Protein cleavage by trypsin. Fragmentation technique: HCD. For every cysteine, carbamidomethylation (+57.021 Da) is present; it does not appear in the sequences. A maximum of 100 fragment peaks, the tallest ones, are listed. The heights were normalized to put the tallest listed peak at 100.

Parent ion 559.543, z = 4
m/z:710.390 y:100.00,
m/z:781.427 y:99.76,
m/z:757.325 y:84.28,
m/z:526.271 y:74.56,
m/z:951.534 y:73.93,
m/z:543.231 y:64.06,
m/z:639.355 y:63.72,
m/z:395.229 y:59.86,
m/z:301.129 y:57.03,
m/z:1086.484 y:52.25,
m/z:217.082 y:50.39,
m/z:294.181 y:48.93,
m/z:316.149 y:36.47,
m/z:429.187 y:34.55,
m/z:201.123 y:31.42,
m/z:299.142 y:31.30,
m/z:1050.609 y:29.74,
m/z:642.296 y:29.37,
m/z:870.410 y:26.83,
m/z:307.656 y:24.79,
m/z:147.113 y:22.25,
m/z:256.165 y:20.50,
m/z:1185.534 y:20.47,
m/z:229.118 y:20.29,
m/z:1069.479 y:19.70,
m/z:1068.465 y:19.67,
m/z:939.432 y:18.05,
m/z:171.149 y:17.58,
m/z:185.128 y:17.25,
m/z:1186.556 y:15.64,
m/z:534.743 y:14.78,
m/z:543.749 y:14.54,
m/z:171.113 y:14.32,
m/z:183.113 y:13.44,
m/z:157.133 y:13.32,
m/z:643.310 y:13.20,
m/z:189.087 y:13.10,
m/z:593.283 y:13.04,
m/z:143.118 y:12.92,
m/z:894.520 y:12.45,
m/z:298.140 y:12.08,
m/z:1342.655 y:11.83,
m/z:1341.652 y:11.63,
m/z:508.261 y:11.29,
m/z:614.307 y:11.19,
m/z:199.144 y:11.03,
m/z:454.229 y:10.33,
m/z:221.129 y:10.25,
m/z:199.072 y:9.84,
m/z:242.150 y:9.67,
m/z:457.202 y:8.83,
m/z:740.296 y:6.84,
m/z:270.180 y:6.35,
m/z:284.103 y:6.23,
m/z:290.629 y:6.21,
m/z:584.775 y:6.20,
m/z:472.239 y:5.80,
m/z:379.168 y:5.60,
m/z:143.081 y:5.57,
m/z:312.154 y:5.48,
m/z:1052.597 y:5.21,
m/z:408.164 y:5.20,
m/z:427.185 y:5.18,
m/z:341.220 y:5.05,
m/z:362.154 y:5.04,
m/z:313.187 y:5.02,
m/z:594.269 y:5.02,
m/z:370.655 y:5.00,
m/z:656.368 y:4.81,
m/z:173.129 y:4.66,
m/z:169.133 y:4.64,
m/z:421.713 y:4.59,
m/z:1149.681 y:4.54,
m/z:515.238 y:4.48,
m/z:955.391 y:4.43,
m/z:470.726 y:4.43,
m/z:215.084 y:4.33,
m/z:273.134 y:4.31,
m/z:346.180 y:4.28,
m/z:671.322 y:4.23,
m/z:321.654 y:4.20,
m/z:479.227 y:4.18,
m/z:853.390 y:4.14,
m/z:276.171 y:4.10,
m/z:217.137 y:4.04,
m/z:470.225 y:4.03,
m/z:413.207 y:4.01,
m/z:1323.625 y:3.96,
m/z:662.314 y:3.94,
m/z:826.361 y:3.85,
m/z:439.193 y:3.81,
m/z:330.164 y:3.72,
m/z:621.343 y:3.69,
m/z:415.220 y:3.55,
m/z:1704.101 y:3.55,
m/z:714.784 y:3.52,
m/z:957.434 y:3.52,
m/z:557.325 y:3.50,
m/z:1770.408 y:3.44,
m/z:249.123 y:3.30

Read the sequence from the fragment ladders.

The precursor is at m/z 559.543, its charge is 4+, and its neutral mass is 2234.143 Da.

For the y series, read from the C-terminus and start from water plus a proton (19.018):
y1 147.113: +128.095 = K
y2 294.181: +147.068 = F
y3 395.229: +101.048 = T
y4 526.271: +131.042 = M
y5 639.355: +113.084 = L/I
y6 710.390: +71.035 = A
y7 781.427: +71.037 = A
y8 894.520: +113.093 = L/I
y9 951.534: +57.014 = G
y10 1050.609: +99.075 = V
y11 1149.681: +99.072 = V
From the last y ion to the whole peptide (MH+): 1085.47 = an unresolved gap

b ladder as read from the N-terminus, with a proton (1.007) as the base:
b2 301.129: +300.122 = a gap that fits H + Y, or N + W (order open)
b3 429.187: +128.058 = Q
b4 543.231: +114.044 = N
b5 642.296: +99.065 = V
b6 757.325: +115.029 = D
b7 870.410: +113.085 = L/I
b8 957.434: +87.024 = S
b9 1086.484: +129.050 = E
b? 1341.652: +255.168 = a gap that fits R + V (order open)

The steps fix <gap 300.122>QNVDLSEVVGLAALMTFK, where a mass stands for residues that they leave open. L stands for leucine or isoleucine, which have the same mass.

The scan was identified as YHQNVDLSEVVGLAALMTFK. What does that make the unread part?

YH weighs 300.122, for the gap of 300.122.
Total: 2234.141 Da calculated, 2234.143 Da from the precursor.

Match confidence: near certain
Ions assigned:
147.113,y1
294.181,y2
395.229,y3
526.271,y4
639.355,y5
710.390,y6
781.427,y7
894.520,y8
951.534,y9
1050.609,y10
1149.681,y11
301.129,b2
429.187,b3
543.231,b4
642.296,b5
321.654,b5++
757.325,b6
379.168,b6++
870.410,b7
957.434,b8
479.227,b8++
1086.484,b9
543.749,b9++
593.283,b10++
1341.652,b12
671.322,b12++
276.171,y2-H2O
508.261,y4-H2O
621.343,y5-H2O
740.296,b6-NH3
370.655,b6-NH3++
853.390,b7-NH3
939.432,b8-H2O
470.225,b8-H2O++
1068.465,b9-H2O
534.743,b9-H2O++
584.775,b10-NH3++
1323.625,b12-H2O
662.314,b12-H2O++
273.134,a2
515.238,a4
614.307,a5
143.081,internal AA
143.118,internal GL-CO
157.133,internal LA-CO
171.113,internal GL
171.149,internal VV-CO
173.129,internal LS-CO
183.113,internal LS-H2O
185.128,internal LA
189.087,internal SE-CO
199.072,internal SE-H2O
199.144,internal VV
201.123,internal LS
217.082,internal SE
221.129,internal TF-CO
229.118,internal DL
242.150,internal GLA
249.123,internal TF
256.165,internal VVG
270.180,internal VGL
298.140,internal DLS-H2O
312.154,internal LSE-H2O
313.187,internal GLAA
316.149,internal DLS
330.164,internal LSE
341.220,internal VGLA
346.180,internal LMT
415.220,internal VDLS
457.202,internal QNVD
470.726,b8-H2O++ isotope
1342.655,b12 isotope